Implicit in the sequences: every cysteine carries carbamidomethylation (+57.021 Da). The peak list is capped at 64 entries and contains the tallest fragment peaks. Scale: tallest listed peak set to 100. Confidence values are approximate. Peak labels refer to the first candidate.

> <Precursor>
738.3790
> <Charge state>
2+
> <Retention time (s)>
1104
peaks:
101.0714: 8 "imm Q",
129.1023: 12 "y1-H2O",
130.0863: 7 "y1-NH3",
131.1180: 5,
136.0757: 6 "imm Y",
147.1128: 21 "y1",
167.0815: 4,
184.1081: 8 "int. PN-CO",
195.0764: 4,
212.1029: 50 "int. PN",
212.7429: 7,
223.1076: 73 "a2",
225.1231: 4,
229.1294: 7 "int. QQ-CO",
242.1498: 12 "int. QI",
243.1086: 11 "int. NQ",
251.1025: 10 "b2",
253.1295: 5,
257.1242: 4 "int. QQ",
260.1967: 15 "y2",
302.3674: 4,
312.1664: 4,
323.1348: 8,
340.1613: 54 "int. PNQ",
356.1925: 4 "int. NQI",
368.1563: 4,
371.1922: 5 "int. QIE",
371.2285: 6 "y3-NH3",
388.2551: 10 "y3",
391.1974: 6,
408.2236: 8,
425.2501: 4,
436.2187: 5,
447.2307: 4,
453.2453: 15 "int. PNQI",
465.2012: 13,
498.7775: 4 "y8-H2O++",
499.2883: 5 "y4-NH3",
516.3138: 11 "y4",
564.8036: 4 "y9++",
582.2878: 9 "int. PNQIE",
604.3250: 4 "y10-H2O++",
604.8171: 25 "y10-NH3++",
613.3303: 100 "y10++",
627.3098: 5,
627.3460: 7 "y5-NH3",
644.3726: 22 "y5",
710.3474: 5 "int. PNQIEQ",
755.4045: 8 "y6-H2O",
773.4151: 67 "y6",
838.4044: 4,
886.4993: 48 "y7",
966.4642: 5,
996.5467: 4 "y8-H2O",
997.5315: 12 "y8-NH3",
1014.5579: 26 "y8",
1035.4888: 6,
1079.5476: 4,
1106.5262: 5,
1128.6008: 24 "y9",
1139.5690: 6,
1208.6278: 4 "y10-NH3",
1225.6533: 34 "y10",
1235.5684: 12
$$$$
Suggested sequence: SYPNQIEQQQLK
Chance of being right: 99%
Mods: none
Calculated mass: 1474.7416 Da
Error: +1.2 ppm
Bonds covered: 10 of 11
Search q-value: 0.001
Stretches of unproven order: S1-Y2

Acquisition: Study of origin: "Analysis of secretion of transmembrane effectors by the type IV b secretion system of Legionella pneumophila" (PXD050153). The sample is from Legionella pneumophila. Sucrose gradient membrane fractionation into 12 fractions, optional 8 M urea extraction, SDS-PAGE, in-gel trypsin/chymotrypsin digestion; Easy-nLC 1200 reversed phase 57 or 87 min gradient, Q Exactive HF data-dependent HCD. Enzyme used for proteolysis: trypsin. Fragmentation type: HCD.